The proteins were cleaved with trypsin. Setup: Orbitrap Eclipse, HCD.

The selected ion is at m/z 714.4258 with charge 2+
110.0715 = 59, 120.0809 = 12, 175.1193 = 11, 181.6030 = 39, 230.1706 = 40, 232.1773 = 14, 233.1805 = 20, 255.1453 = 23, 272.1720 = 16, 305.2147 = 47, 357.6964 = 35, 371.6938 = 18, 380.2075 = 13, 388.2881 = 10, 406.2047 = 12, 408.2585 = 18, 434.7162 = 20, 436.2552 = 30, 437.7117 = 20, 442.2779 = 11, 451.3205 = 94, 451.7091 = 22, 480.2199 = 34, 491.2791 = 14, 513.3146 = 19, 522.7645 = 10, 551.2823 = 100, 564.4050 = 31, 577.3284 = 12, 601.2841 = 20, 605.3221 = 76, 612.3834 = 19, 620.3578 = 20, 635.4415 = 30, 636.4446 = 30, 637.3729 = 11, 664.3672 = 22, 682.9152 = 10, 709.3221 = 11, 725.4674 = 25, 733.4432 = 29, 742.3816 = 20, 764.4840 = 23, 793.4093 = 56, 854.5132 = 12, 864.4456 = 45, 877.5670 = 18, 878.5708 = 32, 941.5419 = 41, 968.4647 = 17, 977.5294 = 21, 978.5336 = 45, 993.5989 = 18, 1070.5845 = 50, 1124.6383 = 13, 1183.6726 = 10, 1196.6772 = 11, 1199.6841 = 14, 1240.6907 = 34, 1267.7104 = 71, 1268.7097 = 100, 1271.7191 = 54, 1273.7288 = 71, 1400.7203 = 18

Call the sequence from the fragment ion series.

Precursor record: m/z 714.4258 | charge 2+ | neutral mass 1426.837 Da.

From a start of water plus a proton (19.018), the y ions read from the C-terminal end:
y1 451.3205: +432.3027 = K(+304.21)
y2 564.4050: +113.0845 = L/I
y3 635.4415: +71.0365 = A
y4 764.4840: +129.0425 = E
y5 877.5670: +113.0830 = L/I
From the last y ion to the intact peptide (MH+): 550.28 = a gap consistent with D + M, after taking off the terminal +304.21

From the N-terminus, the b series, with one proton (1.007) as its origin:
b1 436.2552: +435.2479 = M with the terminal +304.21
b2 551.2823: +115.0271 = D
b3 664.3672: +113.0849 = L/I
b4 793.4093: +129.0421 = E
b5 864.4456: +71.0363 = A
b6 977.5294: +113.0838 = L/I
Last b -> MH+ - H2O (whole peptide): 432.30 = K(+304.21)

Peptide match (tmtpro)-MDIEALK(tmtpro); calc. mass 1426.835 Da. The mass differences alone cannot distinguish L from I.

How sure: 0.99
Fragment matches:
- y1, 451.3205
- y2, 564.4050
- y3, 635.4415
- y4, 764.4840
- y5, 877.5670
- b1, 436.2552
- b2, 551.2823
- b3, 664.3672
- b4, 793.4093
- b5, 864.4456
- b6, 977.5294
- a1, 408.2585
- intact tag, 305.2147